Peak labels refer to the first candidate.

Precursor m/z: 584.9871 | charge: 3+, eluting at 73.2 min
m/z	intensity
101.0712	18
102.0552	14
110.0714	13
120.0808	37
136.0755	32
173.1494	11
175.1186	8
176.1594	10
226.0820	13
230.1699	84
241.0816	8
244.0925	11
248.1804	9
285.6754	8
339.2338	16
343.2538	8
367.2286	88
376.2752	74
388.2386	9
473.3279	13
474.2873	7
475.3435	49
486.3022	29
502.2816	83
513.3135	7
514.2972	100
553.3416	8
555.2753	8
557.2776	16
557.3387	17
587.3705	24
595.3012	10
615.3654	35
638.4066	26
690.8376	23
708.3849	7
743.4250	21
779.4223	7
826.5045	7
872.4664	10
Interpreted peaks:
immonium Q	101.0712
immonium E	102.0552
immonium Y	136.0755
cleaved tag	230.1699
y1	376.2752
b2	388.2386
a3	474.2873
y2	475.3435
b3	502.2816
a4	587.3705
b4	615.3654
y3	638.4066
b5	743.4250
b6	872.4664
Candidate sequences:
* (+229.16)-GTNIQENEYVK(+229.16) | 0.99
Mods: a TMT 6/10/11-plex tag on the N-terminus and a TMT 6/10/11-plex tag on K11
Molecular formula: C71[13C]8H127N17[15N]2O25
Calculated mass: 1751.9460 Da
Error: -3.7 ppm
Matched intensity: 50%
Cleavages seen: 8 of 10
Observed mass: 1751.939 Da

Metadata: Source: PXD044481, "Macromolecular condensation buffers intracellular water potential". Derived from Mus musculus. Experimental condition: material: primary lung fibroblasts; tmt channels: control, hypoosmotic, hyperosmotic, low temperature, high temperature (duplicates) mixed in one run. The proteins underwent trypsin digestion. Acquisition: HCD on Q Exactive.